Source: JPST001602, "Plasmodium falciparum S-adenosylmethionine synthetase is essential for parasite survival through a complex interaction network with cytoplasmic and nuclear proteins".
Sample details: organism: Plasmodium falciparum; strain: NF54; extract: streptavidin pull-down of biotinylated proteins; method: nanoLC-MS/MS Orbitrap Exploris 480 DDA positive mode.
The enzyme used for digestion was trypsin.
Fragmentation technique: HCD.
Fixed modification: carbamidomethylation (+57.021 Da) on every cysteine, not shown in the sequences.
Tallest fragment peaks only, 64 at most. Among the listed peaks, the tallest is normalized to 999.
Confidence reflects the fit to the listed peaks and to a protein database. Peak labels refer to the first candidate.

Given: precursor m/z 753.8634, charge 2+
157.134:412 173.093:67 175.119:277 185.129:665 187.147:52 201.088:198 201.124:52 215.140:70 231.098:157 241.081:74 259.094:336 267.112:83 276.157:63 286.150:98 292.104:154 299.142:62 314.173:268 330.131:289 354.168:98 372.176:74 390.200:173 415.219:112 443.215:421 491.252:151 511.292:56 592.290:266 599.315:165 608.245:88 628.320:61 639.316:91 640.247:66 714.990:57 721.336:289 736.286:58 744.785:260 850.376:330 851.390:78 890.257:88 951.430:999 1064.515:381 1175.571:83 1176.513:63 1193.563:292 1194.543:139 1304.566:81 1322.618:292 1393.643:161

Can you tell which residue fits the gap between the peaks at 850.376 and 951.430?
It works out to 101.054, which fits threonine (T) (residue mass 101.048).

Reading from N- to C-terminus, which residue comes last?
K (lysine).

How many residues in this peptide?
13 residues long.

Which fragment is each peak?
mz,ion
276.157,y2
390.200,y3
491.252,y4
592.290,y5
721.336,y6
850.376,y7
951.430,y8
1064.515,y9
1193.563,y10
1322.618,y11
1393.643,y12
185.129,b2
314.173,b3
443.215,b4
1176.513,y10-NH3
1304.566,y11-H2O
157.134,a2
415.219,a4
173.093,AE-CO internal
187.147,IT-CO internal
201.088,AE internal
215.140,IT internal
231.098,TE internal
241.081,EE-H2O internal
259.094,EE internal
330.131,AEE internal
354.168,EEI-H2O internal
372.176,EEI internal

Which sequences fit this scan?
* IAEEITEETTNEK (very strong)

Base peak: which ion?
At m/z 951.430 the ion is y8, which denotes the last 8 residues (TEETTNEK), charge 1+.

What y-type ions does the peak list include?
y2, y3, y4, y5, y6, y7, y8, y9, y10, y11 and y12.

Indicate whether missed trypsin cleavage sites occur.
Zero missed sites.

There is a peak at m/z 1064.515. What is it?
Ion y9 is the peak at m/z 1064.515: the last 9 residues (ITEETTNEK), charge 1+.